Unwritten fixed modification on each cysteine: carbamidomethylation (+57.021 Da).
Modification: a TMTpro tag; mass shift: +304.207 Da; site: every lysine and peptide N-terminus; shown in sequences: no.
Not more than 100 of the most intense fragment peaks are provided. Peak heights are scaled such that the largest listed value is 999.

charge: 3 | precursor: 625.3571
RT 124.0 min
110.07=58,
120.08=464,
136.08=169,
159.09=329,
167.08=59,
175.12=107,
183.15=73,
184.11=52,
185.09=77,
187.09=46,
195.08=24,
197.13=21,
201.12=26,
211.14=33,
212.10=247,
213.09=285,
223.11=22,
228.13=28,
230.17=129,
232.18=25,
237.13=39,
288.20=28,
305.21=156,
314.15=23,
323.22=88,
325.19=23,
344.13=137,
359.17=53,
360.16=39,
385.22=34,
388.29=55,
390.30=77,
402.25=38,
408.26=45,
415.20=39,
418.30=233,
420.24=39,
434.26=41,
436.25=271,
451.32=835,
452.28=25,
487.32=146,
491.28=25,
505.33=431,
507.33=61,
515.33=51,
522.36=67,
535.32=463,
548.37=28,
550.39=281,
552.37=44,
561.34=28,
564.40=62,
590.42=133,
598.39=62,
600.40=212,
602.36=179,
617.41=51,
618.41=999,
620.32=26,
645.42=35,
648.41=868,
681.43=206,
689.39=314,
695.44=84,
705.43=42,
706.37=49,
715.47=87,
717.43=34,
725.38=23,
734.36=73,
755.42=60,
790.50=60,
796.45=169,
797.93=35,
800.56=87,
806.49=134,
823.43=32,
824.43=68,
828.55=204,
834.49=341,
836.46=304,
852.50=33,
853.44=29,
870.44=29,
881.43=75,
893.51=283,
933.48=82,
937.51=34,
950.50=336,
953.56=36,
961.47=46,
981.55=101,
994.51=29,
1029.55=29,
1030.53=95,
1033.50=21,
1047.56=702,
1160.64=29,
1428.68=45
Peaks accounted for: 451.32 = y1, 550.39 = y2, 681.43 = y3, 796.45 = y4, 893.51 = y5, 436.25 = b1, 535.32 = b2, 648.41 = b3, 834.49 = b4, 981.55 = b5, 408.26 = a1, 507.33 = a2, 806.49 = a4, 953.56 = a5, 344.13 = int(PDM), 360.16 = int(FPD), 120.08 = imm. F, 159.09 = imm. W, 305.21 = cleaved tag
Assignment: MVLWFPDMVK
Probability: 99%
Mods: only the fixed ones
Formula: C77[13C]14H142N14[15N]4O19S2
Calculated monoisotopic mass: 1873.0491 Da
Explained intensity: 39%
Bond coverage: 9 of 9
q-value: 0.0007
From protein: Necdin (Ndn, P25233)
Position in protein: 121-130
Species: Mus musculus
Order taken from the database: none

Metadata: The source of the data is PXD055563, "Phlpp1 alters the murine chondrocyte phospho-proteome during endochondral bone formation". The sample was prepared from Mus musculus. Sample details: material: chondrocytes; extract: total protein (unenriched); fraction: 02. Digest: trypsin. Measured on Orbitrap Fusion Lumos.